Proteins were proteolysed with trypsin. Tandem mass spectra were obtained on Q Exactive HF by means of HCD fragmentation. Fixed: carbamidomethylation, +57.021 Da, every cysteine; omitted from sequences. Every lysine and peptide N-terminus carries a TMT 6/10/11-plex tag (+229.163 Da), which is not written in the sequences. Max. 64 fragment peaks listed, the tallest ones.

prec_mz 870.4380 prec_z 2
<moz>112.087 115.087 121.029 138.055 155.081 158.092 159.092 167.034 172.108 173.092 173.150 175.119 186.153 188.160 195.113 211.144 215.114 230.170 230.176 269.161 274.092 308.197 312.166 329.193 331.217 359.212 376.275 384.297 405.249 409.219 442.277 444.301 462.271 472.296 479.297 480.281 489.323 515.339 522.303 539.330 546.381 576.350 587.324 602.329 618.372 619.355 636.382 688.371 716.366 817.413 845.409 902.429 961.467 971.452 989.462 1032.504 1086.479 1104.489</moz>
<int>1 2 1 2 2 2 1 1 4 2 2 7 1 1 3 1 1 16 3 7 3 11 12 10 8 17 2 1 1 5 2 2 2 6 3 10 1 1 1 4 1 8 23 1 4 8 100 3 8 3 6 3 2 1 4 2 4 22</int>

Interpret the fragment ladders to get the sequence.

From precursor m/z 870.4380 and charge 2+, the neutral mass comes to 1738.861 Da.

Reading the y ions from the C-terminus, with water plus a proton (19.018) as the start:
y1 175.119: +156.101 = R
y3 329.193: +154.074 = a gap consistent with G + P
y4 442.277: +113.084 = L/I
y5 539.330: +97.053 = P
y6 636.382: +97.052 = P
Last y -> MH+ (whole peptide): 1103.49 = a stretch of undetermined residues

b ions: N-terminus first, starting mass one proton (1.007):
b1 359.212: +358.205 = E with the terminal +229.16
b2 472.296: +113.084 = L/I
b3 587.324: +115.028 = D
b4 716.366: +129.042 = E
b5 845.409: +129.043 = E
b6 902.429: +57.020 = G
b7 989.462: +87.033 = S
b8 1104.489: +115.027 = D

Partial sequence: ELDEEGSDPPL{154.074}R. Any L could be I.

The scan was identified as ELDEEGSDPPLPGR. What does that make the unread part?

154.074 = PG (calculated 154.074)
Peptide mass: 1738.858 Da (calculated).

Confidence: 99%
Explained peaks: y6 at 636.382, b3 at 587.324, b8 at 1104.489, b1 at 359.212, intact tag at 230.170, y3-NH3 at 312.166, int(PPL) at 308.197, y3 at 329.193, b4 at 716.366, y6-NH3 at 619.355, a1 at 331.217, y1 at 175.119, b5 at 845.409, b2 at 472.296, y5 at 539.330, b8-H2O at 1086.479, b7 at 989.462, a4 at 688.371, b6 at 902.429, a5 at 817.413, int(PP) at 195.113, y4 at 442.277, a2 at 444.301, a7 at 961.467, y1-NH3 at 158.092, int(PG) at 155.081, int(PPLPG) at 462.271, R-NH3 immonium at 112.087, int(PL) at 211.144, y2-NH3 at 215.114, y5-NH3 at 522.303, b7-H2O at 971.452, int(PPLP) at 405.249